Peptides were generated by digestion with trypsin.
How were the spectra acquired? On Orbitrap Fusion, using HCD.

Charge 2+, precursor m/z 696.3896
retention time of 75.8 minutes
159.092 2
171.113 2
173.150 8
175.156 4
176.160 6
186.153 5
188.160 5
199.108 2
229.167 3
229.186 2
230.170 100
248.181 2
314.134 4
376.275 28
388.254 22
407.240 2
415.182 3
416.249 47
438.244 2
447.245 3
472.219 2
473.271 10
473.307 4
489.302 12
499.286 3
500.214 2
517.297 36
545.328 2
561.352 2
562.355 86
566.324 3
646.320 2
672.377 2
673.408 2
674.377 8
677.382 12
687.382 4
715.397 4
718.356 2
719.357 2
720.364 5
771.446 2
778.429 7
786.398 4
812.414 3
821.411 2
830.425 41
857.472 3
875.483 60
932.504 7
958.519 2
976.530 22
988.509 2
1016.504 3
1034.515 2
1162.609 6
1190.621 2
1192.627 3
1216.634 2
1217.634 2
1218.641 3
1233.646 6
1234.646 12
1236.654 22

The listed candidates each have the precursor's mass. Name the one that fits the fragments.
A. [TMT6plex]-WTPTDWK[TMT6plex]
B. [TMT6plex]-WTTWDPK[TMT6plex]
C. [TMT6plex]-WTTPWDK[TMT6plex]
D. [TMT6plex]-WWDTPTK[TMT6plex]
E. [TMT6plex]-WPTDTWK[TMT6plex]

Choice A, [TMT6plex]-WTPTDWK[TMT6plex]. Compare the matched b and y ions: 12 for A, 7 for B, 9 for C, 4 for D and 7 for E.

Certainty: 99%
Marked peaks:
y1	376.275
y2	562.355
y3	677.382
y4	778.429
y5	875.483
y5++	438.244
y6	976.530
b1	416.249
b2	517.297
b4	715.397
b5	830.425
b6	1016.504
y2-NH3	545.328
y5-H2O	857.472
y6-H2O	958.519
b2-H2O	499.286
b5-H2O	812.414
a1	388.254
a2	489.302
a6	988.509
precursor-H2O++	687.382
internal-TP-CO	171.113
internal-TP	199.108
internal-PTD	314.134
internal-TPTD	415.182
internal-PTDW	500.214
imm(W)	159.092
cleaved tag	230.170